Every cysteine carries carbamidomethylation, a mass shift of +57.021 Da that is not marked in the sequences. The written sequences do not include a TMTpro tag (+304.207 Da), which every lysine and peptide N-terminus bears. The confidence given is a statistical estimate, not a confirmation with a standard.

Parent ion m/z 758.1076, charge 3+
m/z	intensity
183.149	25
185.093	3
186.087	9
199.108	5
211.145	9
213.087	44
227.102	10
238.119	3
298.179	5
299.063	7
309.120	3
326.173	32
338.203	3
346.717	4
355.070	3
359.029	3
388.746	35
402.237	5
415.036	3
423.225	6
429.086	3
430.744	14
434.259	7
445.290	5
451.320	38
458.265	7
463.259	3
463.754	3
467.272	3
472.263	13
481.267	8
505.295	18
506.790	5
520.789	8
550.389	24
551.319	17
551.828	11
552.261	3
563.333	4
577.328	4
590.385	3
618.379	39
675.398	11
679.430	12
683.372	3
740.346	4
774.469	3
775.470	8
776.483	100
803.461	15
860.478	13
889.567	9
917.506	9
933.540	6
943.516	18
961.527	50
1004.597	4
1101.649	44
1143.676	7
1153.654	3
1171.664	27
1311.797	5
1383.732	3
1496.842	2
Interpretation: EAIGQGTPIPDLPEVK - near certain
Formula: C90[13C]14H172N20[15N]4O31
Monoisotopic mass: 2271.2971 Da
Mass error: +1.7 ppm
Bonds covered: 14 of 15
Source protein: Nebulin (NEB, P20929)
Residues: 7888-7903
Species: Homo sapiens
Precursor neutral mass: 2271.301 Da
What each peak is: 183.15: internal PI-CO, 185.09: internal PD-CO, 186.09: internal GQ, 199.11: internal TP, 211.15: internal PI, 213.09: internal PD, 227.10: internal PE, 326.17: internal IPD, 388.75: y4++, 423.23: internal PIPD, 434.26: b1, 445.29: y5++, 451.32: y1, 505.30: b2, 550.39: y2, 552.26: internal PDLPE, 590.39: a3, 618.38: b3, 675.40: b4, 679.43: y3, 775.47: a5, 776.48: y4, 803.46: b5, 860.48: b6, 889.57: y5, 933.54: a7, 943.52: b7-H2O, 961.53: b7, 1004.60: y6, 1101.65: y7, 1143.68: a9, 1153.65: b9-H2O, 1171.66: b9, 1311.80: y9, 1383.73: b11, 1496.84: b12

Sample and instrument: The sample was obtained from Homo sapiens. Recorded for this sample: strain: BT245; material: cells; genotype: H3K27M mutant (parental); health: diffuse midline glioma, H3K27-altered; treatment: untreated; medium: tumour stem medium; extract: HLA class I immunoprecipitation (W6/32). Peptides were produced with trypsin as the protease. MS instrument: Orbitrap Exploris 480 | fragmentation: HCD.